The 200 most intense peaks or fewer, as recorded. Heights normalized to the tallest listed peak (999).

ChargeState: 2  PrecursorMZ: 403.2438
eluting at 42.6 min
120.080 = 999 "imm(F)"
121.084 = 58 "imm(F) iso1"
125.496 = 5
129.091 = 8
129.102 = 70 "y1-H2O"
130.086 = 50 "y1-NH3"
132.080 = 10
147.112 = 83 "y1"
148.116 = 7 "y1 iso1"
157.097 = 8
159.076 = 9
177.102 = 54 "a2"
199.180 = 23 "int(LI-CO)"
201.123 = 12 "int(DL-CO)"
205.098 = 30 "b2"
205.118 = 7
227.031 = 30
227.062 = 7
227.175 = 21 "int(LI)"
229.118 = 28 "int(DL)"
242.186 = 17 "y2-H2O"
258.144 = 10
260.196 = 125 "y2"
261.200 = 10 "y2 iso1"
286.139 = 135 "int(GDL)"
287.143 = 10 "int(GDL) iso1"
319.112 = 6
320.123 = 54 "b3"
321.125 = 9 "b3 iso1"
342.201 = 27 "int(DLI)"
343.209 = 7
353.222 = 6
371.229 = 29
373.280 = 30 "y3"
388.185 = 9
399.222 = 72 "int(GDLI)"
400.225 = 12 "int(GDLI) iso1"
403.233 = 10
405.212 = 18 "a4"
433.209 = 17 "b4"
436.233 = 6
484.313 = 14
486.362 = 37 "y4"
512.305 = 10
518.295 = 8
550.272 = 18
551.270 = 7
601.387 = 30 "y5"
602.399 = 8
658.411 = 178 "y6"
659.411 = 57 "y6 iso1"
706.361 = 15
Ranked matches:
1) FGDLILK (secure, 99%)
Calculated monoisotopic mass: 804.4745 Da
Cleavages seen: 6 of 6
Order taken from the database: none

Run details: The sample material stems from Homo sapiens. For digestion, trypsin was used. The spectra come from Orbitrap Exploris 480, and fragmentation was by HCD.